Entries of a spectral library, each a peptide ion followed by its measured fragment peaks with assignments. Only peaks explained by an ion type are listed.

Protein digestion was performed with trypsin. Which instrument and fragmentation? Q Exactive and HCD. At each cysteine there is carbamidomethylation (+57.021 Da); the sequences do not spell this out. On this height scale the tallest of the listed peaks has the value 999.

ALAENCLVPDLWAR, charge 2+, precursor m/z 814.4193
102.056 112 imm E
157.134 166 a2
159.092 141 imm W
175.119 146 y1
185.129 237 b2
256.165 105 b3
545.322 132 y4
757.401 999 y6
856.468 326 y7
969.555 228 y8
1129.587 184 y9
1243.633 193 y10
ID confidence: 99%

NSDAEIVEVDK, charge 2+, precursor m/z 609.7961
102.055 255 imm E
129.102 199 y1-H2O
130.087 118 y1-NH3
147.113 316 y1
173.092 200 int AE-CO
174.087 744 a2
184.072 189 b2-H2O
185.056 256 b2-NH3
185.165 247 int IV-CO
201.087 356 int AE
201.122 110 int VE-CO
202.082 999 b2
203.066 153 int SD
213.160 97 int IV
229.119 179 int VE
243.135 93 int EI
262.140 451 y2
299.099 193 b3-H2O
300.084 190 b3-NH3
316.114 176 int DAE
317.110 344 b3
342.203 136 int EIV
361.209 419 y3
388.146 128 b4
429.198 140 int DAEI
472.241 161 y4-H2O
490.252 545 y4
500.164 119 b5-NH3
517.186 125 b5
589.321 881 y5
702.404 860 y6
813.443 163 y7-H2O
831.447 639 y7
902.484 736 y8
1017.512 963 y9
1104.550 179 y10
ID confidence: 99%

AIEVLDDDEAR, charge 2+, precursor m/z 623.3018
102.056 62 imm E
157.134 999 a2
175.120 96 y1
185.129 722 b2
201.124 173 int EV-CO
211.108 23 int EV-H2O
215.139 26 int IE-CO
229.118 96 int EV
243.135 56 int IE
246.156 113 y2
286.177 16 a3
314.172 521 b3
324.193 29 int IEV-H2O
342.204 32 int IEV
375.199 133 y3
385.246 48 a4
413.239 133 b4
417.186 41 y7++
490.227 153 y4
605.252 248 y5
720.281 599 y6
833.365 899 y7
932.434 514 y8
1043.470 120 y9-H2O
1061.476 604 y9
ID confidence: 99%

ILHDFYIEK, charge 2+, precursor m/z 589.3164
102.055 109 imm E
110.072 701 imm H
120.081 198 imm F
129.102 430 y1-H2O
130.086 272 y1-NH3
136.076 284 imm Y
147.113 411 y1
199.181 384 a2
240.134 82 b4++
251.150 130 int LH
253.094 229 int HD
258.146 243 y2-H2O
276.156 185 y2
364.236 130 b3
366.178 95 int LHD
389.241 42 y3
400.162 46 int HDF
426.165 128 int DFY
476.233 999 y7++
479.263 93 b4
532.775 233 y8++
552.304 43 y4
563.225 170 int HDFY
626.329 77 b5
699.375 158 y5
789.391 212 b6
814.398 376 y6
951.457 386 y7
ID confidence: 99%

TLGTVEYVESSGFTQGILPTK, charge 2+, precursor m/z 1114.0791
129.103 51 y1-H2O
147.113 123 y1
159.077 49 int GT
187.144 227 a2
199.108 54 int PT
201.124 59 int TV
215.139 194 b2
229.118 87 int VE
248.161 106 y2
254.151 68 b3-H2O
272.161 115 b3
327.204 98 y3-H2O
330.167 58 int TVE
345.214 999 y3
355.198 307 b4-H2O
373.208 208 b4
387.188 89 int GTVE
392.182 117 int VEY
444.283 70 a5
454.267 298 b5-H2O
458.298 527 y4
472.280 94 b5
493.233 46 int TVEY
583.310 250 b6-H2O
601.321 111 b6
628.405 192 y6
736.387 47 a7
746.373 246 b7-H2O
756.463 63 y7
764.384 79 b7
845.443 133 b8-H2O
857.514 180 y8
863.452 80 b8
1004.583 92 y9
1061.602 338 y10
1148.633 286 y11
1235.665 509 y12
1346.700 112 y13-H2O
1364.708 802 y13
1463.776 526 y14
1626.845 360 y15
1737.858 58 y16-H2O
1755.887 371 y16
ID confidence: 99%